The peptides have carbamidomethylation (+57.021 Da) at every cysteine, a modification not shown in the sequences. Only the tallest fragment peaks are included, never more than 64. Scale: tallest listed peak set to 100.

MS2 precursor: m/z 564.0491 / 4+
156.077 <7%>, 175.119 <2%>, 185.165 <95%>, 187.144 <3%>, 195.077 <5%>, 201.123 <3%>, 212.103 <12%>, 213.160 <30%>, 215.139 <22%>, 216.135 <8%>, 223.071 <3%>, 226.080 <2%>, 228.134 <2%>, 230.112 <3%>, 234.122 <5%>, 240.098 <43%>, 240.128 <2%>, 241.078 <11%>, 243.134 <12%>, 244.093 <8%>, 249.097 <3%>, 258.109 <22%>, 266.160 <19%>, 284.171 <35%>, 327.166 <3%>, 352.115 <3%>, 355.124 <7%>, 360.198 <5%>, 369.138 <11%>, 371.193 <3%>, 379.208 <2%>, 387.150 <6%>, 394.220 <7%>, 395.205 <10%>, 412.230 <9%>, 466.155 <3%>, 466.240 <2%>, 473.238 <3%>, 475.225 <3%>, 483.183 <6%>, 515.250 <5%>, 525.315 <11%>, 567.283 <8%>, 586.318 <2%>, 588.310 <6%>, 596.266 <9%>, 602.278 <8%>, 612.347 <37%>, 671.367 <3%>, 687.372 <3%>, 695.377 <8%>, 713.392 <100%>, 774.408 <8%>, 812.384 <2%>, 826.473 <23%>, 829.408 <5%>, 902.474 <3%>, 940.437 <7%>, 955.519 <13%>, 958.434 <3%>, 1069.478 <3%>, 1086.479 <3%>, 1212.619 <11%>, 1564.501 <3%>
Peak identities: 284.171 [y2 +HK], 412.230 [y3 +Q], 525.315 [y4 +L], 612.347 [y5 +S], 713.392 [y6 +T], 826.473 [y7 +I], 955.519 [y8 +E], 1212.619 [y10 +EQ], 213.160 [b2 +VL], 266.160 [y2-H2O], 394.220 [y3-H2O], 395.205 [y3-NH3], 695.377 [y6-H2O], 185.165 [a2], 187.144 [int IT-CO], 201.123 [int LS], 215.139 [int IT], 216.135 [int SK], 226.080 [int EN-H2O], 228.134 [int NL], 230.112 [int EQ-CO], 240.098 [int EQ-H2O], 243.134 [int LE], 244.093 [int EN], 258.109 [int EQ], 369.138 [int EQE-H2O], 371.193 [int LEQ], 379.208 [int LQH], 387.150 [int EQE], 466.240 [int SLQH], 473.238 [int SKEQ]
Peptide: VLEQENLSKEQEITSLQHK
P(correct): 0.99
Close rivals: n/a
Mods: none | Formula: C96H161N27O35 | Error: +1.1 ppm | Share of listed intensity explained: 78% | Bond coverage: 9 of 18 | Protein match: Tropomyosin (BJF96_g1428, A0A2J8D5W4) | Protein positions: 31-49 | Observed mass: 2252.167 Da

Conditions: The sample derives from Verticillium dahliae JR2. The study examines how the transcription factor Vta3 of the tomato wilt fungus Verticillium dahliae controls virulence genes and the regulator Mtf1. For proteomics, GFP-Trap pull-downs from the wild type, a free-GFP strain and a Vta3-GFP strain tested whether Mtf1 co-purifies with Vta3. Sample details: strain: JR2; material: mycelium; medium: potato dextrose medium; time: 5 days growth; extract: GFP-Trap pull-down eluate. The digesting enzyme was trypsin. The measurements were made on Q Exactive HF. Peaks come from MaxQuant's processed lists, in which most multiply charged fragments are given as 1+.